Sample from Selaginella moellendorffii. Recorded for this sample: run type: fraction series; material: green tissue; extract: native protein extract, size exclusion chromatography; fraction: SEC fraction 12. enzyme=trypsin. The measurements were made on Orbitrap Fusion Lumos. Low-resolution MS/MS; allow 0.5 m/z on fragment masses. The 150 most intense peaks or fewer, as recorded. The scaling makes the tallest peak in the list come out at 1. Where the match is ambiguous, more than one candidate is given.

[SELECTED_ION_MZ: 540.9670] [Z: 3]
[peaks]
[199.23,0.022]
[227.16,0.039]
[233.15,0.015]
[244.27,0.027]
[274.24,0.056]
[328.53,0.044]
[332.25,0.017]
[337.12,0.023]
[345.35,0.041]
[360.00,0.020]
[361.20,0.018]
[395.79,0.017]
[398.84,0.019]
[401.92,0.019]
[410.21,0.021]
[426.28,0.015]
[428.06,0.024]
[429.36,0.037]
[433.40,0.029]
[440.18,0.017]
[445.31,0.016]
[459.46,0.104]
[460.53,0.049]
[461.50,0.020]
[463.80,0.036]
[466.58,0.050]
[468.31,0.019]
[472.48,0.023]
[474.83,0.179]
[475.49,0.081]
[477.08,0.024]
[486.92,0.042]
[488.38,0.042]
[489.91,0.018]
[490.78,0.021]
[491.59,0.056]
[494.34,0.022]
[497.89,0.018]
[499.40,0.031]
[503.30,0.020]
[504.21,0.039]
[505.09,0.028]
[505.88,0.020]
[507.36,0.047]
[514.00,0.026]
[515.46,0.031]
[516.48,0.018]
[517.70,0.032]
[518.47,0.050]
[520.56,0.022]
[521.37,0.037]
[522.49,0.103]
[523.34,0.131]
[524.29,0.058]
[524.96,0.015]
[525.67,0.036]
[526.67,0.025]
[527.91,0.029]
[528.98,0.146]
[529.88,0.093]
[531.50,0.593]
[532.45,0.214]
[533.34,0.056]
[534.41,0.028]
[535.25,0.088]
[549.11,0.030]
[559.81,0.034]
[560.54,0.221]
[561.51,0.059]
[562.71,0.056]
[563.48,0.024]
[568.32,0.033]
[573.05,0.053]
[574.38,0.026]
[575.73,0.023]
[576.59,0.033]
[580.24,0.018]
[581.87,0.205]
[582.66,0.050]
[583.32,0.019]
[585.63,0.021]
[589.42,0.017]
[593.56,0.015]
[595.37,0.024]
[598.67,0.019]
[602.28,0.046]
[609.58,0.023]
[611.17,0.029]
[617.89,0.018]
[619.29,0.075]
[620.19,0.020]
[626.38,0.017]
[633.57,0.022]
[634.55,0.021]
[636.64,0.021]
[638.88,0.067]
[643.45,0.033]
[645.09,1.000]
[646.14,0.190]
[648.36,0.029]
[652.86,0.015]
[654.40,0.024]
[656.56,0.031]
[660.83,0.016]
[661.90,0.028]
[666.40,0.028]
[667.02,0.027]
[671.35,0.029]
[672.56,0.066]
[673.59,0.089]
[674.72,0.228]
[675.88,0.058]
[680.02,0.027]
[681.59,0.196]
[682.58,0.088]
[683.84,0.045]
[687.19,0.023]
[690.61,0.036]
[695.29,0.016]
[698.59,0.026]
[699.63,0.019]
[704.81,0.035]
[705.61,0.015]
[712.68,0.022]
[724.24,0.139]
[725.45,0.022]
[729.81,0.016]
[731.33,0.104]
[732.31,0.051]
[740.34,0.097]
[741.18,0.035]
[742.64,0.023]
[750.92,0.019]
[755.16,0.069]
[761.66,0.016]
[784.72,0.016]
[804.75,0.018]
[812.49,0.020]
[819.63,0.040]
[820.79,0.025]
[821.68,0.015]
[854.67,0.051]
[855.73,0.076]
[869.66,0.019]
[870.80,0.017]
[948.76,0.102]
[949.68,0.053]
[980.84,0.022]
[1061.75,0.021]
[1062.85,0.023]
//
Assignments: 345.35: y3, 459.46: y4, 560.54: y5, 673.59: y6, 740.34: y12++, 672.56: b6, 819.63: b7, 948.76: b8, 474.83: b8++, 1061.75: b9, 531.50: b9++, 581.87: b10++, 724.24: b13++, 731.33: y12-H2O++, 522.49: b9-H2O++, 674.72: b12++ or y11-H2O++, 535.25: precursor-H2O+++, 561.51: y5 isotope, 820.79: b7 isotope
ID: AALRPYFELTNAVR
Confidence in the match: almost certain
Alternative assignments: n/a
Formula: C74H117N21O20 | Theoretical neutral mass: 1619.8784 Da | Mass error: +0.5 ppm | Share of listed intensity explained: 30% | Source protein: PCI domain-containing protein (SELMODRAFT_231540, D8RHS0) | Residues: 301-314 | Organism: Selaginella moellendorffii | Measured neutral mass: 1619.879 Da | Stretches of unproven order: L3-Y6, A12-V13